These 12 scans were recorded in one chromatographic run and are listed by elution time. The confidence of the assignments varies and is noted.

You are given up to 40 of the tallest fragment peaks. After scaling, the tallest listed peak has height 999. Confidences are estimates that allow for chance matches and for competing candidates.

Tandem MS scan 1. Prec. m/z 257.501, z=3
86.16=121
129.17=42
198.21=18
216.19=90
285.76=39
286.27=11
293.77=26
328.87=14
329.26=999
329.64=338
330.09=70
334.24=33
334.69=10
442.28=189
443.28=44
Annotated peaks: immonium L/I at 86.16, y5^2+ at 285.76, y6^2+ at 329.64, y4 at 442.28, y4 isotope at 443.28
ID: ISKPGLR - 80%

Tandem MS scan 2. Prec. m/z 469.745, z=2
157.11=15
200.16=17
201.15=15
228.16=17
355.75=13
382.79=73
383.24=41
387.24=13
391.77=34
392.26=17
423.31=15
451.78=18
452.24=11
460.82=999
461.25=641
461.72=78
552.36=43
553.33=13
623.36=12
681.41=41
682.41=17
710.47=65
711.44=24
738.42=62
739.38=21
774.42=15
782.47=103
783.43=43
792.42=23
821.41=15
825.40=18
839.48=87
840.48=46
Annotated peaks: y6-H2O^2+ at 382.79, b4 at 387.24, y6^2+ at 391.77, y3 at 423.31, prec-H2O^2+ at 460.82, y4 at 552.36, y4 isotope at 553.33, y5 at 681.41, y5 isotope at 682.41, b7-H2O at 774.42, y6 at 782.47, y6 isotope at 783.43, b7 at 792.42, y7 at 839.48, y7 isotope at 840.48
ID: VGTEEYLK - 99%
Monoisotopic mass: 937.4757 Da
Source protein: Ferritin, Dps family protein (Blon_0029, B7GSI5)
Organism: Bifidobacterium longum

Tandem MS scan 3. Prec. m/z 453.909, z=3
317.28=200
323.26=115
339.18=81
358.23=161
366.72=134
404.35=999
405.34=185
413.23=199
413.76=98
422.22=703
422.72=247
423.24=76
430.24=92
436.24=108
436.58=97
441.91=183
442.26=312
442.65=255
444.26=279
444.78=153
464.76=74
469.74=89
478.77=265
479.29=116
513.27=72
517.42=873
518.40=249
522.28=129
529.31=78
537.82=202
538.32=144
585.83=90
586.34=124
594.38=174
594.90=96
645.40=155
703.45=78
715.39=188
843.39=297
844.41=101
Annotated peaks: y3 at 317.28, y6^2+ at 323.26, b7^2+ at 358.23, y4 at 404.35, y4 isotope at 405.34, b8-H2O^2+ at 413.23, b8^2+ at 422.22, y9-H2O^2+ at 464.76, b9-H2O^2+ at 469.74, b9^2+ at 478.77, b10-H2O^2+ at 513.27, y5 at 517.42, y5 isotope at 518.40, b10^2+ at 522.28, y10^2+ at 537.82, b6 at 586.34, y11^2+ at 594.38, y6 at 645.40, b7 at 715.39, b8 at 843.39, b8 isotope at 844.41
ID: DGLKGDEQLSGLK - 99%
Monoisotopic mass: 1358.7042 Da
Source protein: Extracellular solute-binding protein, family 5 (Blon_0922, B7GQE2)
Organism: Bifidobacterium longum

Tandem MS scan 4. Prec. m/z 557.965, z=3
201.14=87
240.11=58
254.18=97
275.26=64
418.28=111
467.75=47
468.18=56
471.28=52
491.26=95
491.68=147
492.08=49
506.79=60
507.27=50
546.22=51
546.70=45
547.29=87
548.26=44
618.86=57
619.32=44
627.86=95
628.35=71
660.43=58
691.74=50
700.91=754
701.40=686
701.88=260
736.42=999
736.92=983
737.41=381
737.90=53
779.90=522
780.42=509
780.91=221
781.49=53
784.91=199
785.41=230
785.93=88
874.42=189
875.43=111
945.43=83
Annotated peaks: none
ID: no confident match

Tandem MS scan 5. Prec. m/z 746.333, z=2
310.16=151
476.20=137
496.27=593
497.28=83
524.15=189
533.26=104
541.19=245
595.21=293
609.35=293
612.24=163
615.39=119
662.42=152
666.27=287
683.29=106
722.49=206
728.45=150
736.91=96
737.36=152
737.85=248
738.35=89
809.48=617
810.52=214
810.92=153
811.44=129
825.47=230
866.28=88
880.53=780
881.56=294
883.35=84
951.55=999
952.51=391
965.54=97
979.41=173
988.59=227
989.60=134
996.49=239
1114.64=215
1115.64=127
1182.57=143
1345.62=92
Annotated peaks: y2 at 310.16, y9^2+ at 476.20, y4 at 496.27, y4 isotope at 497.28, b5-NH3 at 524.15, b5 at 541.19, b6-NH3 at 595.21, y5 at 609.35, b6 at 612.24, b7-NH3 at 666.27, b7 at 683.29, y6 at 722.49, prec-H2O^2+ at 737.36, y7 at 809.48, y7 isotope at 810.52, b9-NH3 at 866.28, y8 at 880.53, y8 isotope at 881.56, b9 at 883.35, y9 at 951.55, y9 isotope at 952.51, b10-NH3 at 979.41, b10 at 996.49, y10 at 1114.64, y10 isotope at 1115.64, b12 at 1182.57, b13 at 1345.62
ID: C[+45.9877]GGNYAASLLGEYK - 90%
Source protein: branched-chain-amino-acid transaminase (Blon_1574, B7GS73)
Organism: Bifidobacterium longum

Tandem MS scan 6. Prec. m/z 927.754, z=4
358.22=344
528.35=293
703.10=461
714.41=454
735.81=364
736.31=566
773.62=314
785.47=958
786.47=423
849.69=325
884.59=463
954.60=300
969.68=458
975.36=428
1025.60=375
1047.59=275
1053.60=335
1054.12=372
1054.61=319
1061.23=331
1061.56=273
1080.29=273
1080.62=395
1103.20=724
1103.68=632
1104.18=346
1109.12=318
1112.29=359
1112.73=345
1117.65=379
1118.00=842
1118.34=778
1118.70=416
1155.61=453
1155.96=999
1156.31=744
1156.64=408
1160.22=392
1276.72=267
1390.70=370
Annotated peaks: y3 at 358.22, y5 at 528.35, b21^3+ at 703.10, y7 at 714.41, b23^3+ at 773.62, y8 at 785.47, y8 isotope at 786.47, y9 at 884.59, b28^3+ at 975.36, y10 at 1047.59, b21^2+ at 1053.60, b31^3+ at 1061.23, b32^3+ at 1080.29, b22^2+ at 1103.20, b33^3+ at 1118.00, b34^3+ at 1155.96, y12 at 1276.72, y13 at 1390.70
ID: VTPLKAEQVATTLKDPTIAAGVINNDYVADAGLNPK - 90%
Monoisotopic mass: 3706.9782 Da
Source protein: NLPA lipoprotein (Blon_1721, B7GSW7)
Organism: Bifidobacterium longum

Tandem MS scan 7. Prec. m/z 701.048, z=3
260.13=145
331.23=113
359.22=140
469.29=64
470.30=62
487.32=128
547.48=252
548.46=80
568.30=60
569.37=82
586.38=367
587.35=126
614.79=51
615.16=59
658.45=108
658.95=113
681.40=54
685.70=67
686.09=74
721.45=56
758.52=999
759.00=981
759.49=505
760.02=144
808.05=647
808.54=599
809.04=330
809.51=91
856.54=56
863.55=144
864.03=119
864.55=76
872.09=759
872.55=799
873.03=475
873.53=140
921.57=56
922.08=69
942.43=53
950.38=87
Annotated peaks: b3 at 260.13, a4 at 331.23, b4 at 359.22, b5-H2O at 469.29, b5 at 487.32, y4 at 547.48, y4 isotope at 548.46, b6-H2O at 568.30, b6 at 586.38, b6 isotope at 587.35, y17^3+ at 614.79, y12^2+ at 658.45, b7-H2O at 681.40, y14^2+ at 758.52, y15^2+ at 808.05, y16^2+ at 872.09, y17^2+ at 921.57
ID: SGDVQVLSPISATLADPFRK - 90%
Monoisotopic mass: 2100.1215 Da
Source protein: Extracellular solute-binding protein, family 5 (Blon_2012, B7GUD3)
Organism: Bifidobacterium longum

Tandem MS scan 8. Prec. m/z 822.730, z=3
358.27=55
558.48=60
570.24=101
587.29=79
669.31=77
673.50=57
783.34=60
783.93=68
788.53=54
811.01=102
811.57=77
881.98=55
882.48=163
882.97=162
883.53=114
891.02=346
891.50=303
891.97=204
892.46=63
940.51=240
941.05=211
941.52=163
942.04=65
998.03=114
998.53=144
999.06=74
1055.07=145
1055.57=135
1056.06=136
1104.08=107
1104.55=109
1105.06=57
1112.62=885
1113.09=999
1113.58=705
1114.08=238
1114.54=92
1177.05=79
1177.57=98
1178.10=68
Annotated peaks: b3 at 358.27, y5 at 558.48, b5-NH3 at 570.24, b5 at 587.29, b6-NH3 at 669.31, y6 at 673.50, y7 at 788.53, y16-H2O^2+ at 881.98, y16^2+ at 891.02, y17^2+ at 940.51, y18^2+ at 998.03, y19^2+ at 1055.07, y20^2+ at 1112.62, y21^2+ at 1177.05
ID: LEDNDVQSSMIDSMIDDLAVKK - 90%
Monoisotopic mass: 2465.1666 Da
Source protein: ATP synthase subunit b (atpF, B7GTY9)
Organism: Bifidobacterium longum

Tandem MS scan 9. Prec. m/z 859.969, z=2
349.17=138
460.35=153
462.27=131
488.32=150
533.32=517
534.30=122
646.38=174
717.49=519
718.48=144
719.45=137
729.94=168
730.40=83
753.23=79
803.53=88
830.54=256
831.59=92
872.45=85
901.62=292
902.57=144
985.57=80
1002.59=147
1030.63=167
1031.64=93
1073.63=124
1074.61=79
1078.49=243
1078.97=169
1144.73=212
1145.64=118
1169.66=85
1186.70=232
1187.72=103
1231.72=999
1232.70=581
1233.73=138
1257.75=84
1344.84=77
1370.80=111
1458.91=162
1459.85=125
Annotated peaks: y3 at 349.17, a5 at 460.35, y4 at 462.27, b5 at 488.32, y5 at 533.32, y5 isotope at 534.30, y6 at 646.38, y7 at 717.49, y7 isotope at 718.48, y15^2+ at 729.94, y16^2+ at 803.53, y8 at 830.54, y8 isotope at 831.59, b9-NH3 at 872.45, y9 at 901.62, y9 isotope at 902.57, b10-NH3 at 985.57, b10 at 1002.59, y10 at 1030.63, y10 isotope at 1031.64, b11 at 1073.63, b11 isotope at 1074.61, y11 at 1144.73, y11 isotope at 1145.64, b12-NH3 at 1169.66, b12 at 1186.70, b12 isotope at 1187.72, y12 at 1231.72, y12 isotope at 1232.70, b13 at 1257.75, y13 at 1344.84, b14 at 1370.80, y15 at 1458.91, y15 isotope at 1459.85
ID: LFGGISNEAIAIALSDK - 99%
Monoisotopic mass: 1717.9251 Da
Source protein: Large ribosomal subunit protein bL9 (rplI, B7GTS5)
Organism: Bifidobacterium longum

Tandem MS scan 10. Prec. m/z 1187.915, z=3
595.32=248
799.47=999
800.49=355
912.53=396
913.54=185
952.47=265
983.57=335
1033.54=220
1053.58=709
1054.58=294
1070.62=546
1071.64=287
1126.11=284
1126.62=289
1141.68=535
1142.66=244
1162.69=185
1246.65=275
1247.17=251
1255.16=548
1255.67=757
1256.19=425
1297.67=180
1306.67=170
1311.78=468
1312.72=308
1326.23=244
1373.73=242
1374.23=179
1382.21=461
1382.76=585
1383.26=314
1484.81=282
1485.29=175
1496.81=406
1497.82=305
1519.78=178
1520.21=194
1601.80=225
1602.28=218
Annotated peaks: y5 at 595.32, y7 at 799.47, y7 isotope at 800.49, y8 at 912.53, y8 isotope at 913.54, b9 at 952.47, y9 at 983.57, b20^2+ at 1033.54, b10 at 1053.58, b10 isotope at 1054.58, y10 at 1070.62, y10 isotope at 1071.64, b22^2+ at 1126.11, y11 at 1141.68, y11 isotope at 1142.66, y25^2+ at 1255.16, y13 at 1311.78, y13 isotope at 1312.72, b28^2+ at 1382.21, y15 at 1496.81, y15 isotope at 1497.82, b31^2+ at 1520.21
ID: TPGHPEYGLTPGIEM[Oxidation]TTGPLGQGLASAIGFAYGER - 80%; alternatively TPGHPEYGLTP[Oxidation]GIEMTTGPLGQGLASAIGFAYGER - 5%
Too few site-determining ions to place the modification firmly.
Source protein: Transketolase (Blon_1096, B7GQV6)
Organism: Bifidobacterium longum

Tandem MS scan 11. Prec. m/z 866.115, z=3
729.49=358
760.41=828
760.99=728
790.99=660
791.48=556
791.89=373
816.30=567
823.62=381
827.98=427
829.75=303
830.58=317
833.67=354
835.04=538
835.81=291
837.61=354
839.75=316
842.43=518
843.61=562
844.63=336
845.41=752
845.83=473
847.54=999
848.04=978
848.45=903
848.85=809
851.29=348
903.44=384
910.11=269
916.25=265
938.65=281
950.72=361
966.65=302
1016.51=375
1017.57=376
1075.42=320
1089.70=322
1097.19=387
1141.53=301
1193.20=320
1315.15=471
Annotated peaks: y15^2+ at 790.99, y8 at 845.41, y16^2+ at 847.54, b9 at 903.44, y18-H2O^2+ at 938.65, b10 at 1016.51
ID: NASDDLSTVIPVLNQAIDGWVAAAR - 60%

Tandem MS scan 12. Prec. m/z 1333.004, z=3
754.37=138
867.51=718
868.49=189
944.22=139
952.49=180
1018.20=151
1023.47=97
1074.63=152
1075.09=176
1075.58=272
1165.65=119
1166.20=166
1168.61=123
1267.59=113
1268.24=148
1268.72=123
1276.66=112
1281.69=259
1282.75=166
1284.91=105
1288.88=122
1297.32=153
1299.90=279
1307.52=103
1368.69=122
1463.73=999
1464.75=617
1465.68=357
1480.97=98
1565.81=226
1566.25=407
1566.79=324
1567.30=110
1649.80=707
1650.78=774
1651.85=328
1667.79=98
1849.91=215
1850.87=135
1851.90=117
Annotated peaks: b8 at 754.37, b9 at 867.51, b9 isotope at 868.49, y8 at 952.49, b22^2+ at 1018.20, y9 at 1023.47, b25-H2O^2+ at 1165.65, b26^2+ at 1267.59, y24^2+ at 1281.69, y13 at 1463.73, y13 isotope at 1464.75, y30^2+ at 1566.25, y14 at 1649.80, y14 isotope at 1650.78, y16 at 1849.91, y16 isotope at 1850.87
ID: EAIAQVAALPAVTEAAEAGSALISLWPLTEAMQMDNDAK - 60%

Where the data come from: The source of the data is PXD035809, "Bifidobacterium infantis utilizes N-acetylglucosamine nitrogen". Species listed for the study: Bifidobacterium longum subsp. infantis and Bifidobacterium longum subsp. infantis ATCC 15697 = JCM 1222 = DSM 20088. Sample conditions: strain: ATCC 15697 (UMA 272); material: cells; medium: modified MRS with L-cysteine 0.03% only; time: mid-exponential phase. Protease: trypsin. The spectra were recorded on Orbitrap Fusion. MS2 resolution: low (0.5 m/z tolerance).